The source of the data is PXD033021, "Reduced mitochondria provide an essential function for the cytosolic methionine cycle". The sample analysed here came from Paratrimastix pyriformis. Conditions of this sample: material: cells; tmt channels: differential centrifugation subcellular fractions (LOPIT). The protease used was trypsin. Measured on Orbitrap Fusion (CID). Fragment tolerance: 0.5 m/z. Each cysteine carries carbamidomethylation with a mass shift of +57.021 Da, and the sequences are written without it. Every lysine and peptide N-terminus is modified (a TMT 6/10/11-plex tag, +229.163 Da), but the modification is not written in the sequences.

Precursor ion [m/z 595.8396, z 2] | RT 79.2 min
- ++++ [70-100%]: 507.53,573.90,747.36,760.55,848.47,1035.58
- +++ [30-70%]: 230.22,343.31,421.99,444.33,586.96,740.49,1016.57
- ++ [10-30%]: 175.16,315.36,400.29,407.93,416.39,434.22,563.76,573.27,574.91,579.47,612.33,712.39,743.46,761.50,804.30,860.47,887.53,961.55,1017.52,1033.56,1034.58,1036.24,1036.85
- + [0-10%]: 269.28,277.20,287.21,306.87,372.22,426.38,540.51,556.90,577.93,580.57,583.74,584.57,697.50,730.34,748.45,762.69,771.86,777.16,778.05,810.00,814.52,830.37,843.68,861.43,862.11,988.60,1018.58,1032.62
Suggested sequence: LTPAQFER
How sure: secure
Competing matches: -
Chemical formula: C51[13C]4H88N13[15N]O15
Calculated mass: 1189.6658 Da
Matched intensity: 43%
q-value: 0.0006
Protein's organism: Paratrimastix pyriformis
Stretches of unproven order: P3-A4
Ions assigned:
- 175.16: y1
- 747.36: y6
- 848.47: y7
- 343.31: b1
- 444.33: b2
- 612.33: b4
- 740.49: b5
- 887.53: b6
- 1016.57: b7
- 287.21: y2-NH3
- 434.22: y3-NH3
- 730.34: y6-NH3
- 830.37: y7-H2O
- 426.38: b2-H2O
- 315.36: a1
- 416.39: a2
- 988.60: a7
- 586.96: precursor-H2O²⁺
- 748.45: y6 isotope
- 1017.52: b7 isotope